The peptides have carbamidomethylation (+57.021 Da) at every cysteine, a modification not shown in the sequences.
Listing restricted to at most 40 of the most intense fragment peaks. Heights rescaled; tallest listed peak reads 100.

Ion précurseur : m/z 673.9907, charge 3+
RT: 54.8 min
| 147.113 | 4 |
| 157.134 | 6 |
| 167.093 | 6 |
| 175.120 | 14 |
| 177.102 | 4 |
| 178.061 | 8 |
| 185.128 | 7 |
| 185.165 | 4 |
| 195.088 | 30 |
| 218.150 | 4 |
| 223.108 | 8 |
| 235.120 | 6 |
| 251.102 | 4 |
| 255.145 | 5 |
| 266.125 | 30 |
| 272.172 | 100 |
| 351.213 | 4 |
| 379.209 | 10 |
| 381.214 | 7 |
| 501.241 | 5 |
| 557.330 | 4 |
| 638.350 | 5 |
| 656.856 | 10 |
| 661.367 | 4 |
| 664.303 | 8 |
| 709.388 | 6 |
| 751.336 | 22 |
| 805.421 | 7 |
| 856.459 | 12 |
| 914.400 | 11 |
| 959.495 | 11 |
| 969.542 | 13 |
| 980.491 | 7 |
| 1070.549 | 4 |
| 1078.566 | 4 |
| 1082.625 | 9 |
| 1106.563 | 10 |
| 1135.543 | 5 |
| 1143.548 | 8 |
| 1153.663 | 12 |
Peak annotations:
175.120	y1+ +R
272.172	y2+ +P
501.241	y4+ +ND
664.303	y5+ +Y
751.336	y6+ +S
914.400	y7+ +Y
185.128	b2+ +LA
661.367	b6+
805.421	b8+ +GS
959.495	b10+ +PG
1106.563	b11+ +F
255.145	y2-NH3+
157.134	a2+
1078.566	a11+
223.108	int(YS-CO)
235.120	int(PH)
251.102	int(YS)
Proposed peptide: LAEPHLGSPGFYSYNDPR
Certainty: very high
Modified residues: none
Calculated monoisotopic mass: 2018.9486 Da
Precursor mass error: +0.8 ppm
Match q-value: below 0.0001
Source protein: UvrABC system protein A (snorO, Q1D8L1)
Position in protein: 116-133
Stretches of unproven order: L1-A2, E3-L6, G7-S8, P9-G10, N15-D16
Likely interfering peptide: GHAILFASGIYAK, 2+, precursor 674.37. Ions: y1+ 147.113, b2+ 195.088, y2+ 218.150, b3+ 266.125, b4+ 379.209, y3+ 381.214, y6+ 638.350, y7+ 709.388, y8+ 856.459, y9+ 969.542, y10+ 1082.625, y11+ 1153.663

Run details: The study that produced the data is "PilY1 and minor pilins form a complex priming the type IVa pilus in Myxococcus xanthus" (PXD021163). The sample originates from Myxococcus xanthus DK 1622. Experimental condition: strain: DK1622 derivative. Protein cleavage by trypsin. Source instrument: Q Exactive.